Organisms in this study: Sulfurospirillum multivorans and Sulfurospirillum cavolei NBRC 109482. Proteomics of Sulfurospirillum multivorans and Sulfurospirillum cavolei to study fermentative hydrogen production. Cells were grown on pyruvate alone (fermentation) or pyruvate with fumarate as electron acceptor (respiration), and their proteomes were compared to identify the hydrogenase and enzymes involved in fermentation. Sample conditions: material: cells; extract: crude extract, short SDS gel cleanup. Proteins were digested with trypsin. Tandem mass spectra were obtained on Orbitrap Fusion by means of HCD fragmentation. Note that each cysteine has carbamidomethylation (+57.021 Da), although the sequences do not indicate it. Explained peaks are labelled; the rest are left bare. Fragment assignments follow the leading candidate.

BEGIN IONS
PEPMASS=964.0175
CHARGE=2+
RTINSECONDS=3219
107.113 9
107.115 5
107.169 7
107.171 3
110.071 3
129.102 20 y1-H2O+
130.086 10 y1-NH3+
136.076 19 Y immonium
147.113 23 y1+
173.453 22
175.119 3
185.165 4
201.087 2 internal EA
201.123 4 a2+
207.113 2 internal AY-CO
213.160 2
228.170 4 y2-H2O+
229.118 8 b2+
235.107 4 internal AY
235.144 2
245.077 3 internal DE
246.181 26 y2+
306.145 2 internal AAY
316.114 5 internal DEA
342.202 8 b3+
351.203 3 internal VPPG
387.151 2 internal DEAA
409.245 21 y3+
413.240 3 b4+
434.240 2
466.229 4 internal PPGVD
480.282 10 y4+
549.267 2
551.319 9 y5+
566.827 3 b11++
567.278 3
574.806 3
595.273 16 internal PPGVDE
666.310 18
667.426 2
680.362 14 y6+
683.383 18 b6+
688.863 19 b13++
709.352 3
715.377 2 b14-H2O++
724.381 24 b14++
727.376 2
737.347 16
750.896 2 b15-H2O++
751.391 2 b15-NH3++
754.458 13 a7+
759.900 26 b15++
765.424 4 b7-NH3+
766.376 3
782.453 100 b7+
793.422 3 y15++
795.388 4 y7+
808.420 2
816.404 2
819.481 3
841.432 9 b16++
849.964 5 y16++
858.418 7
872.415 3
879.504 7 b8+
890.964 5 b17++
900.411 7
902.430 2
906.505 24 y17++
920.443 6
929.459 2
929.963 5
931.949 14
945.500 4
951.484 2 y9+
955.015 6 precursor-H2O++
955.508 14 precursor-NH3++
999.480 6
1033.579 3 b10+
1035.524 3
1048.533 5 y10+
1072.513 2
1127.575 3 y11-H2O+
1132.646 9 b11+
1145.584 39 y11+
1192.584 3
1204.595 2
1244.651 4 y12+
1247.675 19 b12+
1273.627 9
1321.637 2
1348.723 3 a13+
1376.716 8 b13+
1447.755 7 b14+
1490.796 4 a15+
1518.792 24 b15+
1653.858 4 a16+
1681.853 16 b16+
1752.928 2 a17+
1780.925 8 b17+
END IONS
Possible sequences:
- DLLANRVPPGVDEAAYVK 99%
Modifications: none
Molecular formula: C86H139N23O27
Mass error: -0.3 ppm
Matched intensity: 77%
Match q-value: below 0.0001
Source protein: Aconitate hydratase B (acnB, A0AA86AM91)
Residues: 48-65
Precursor neutral mass: 1926.020 Da
Order taken from the database: N5-R6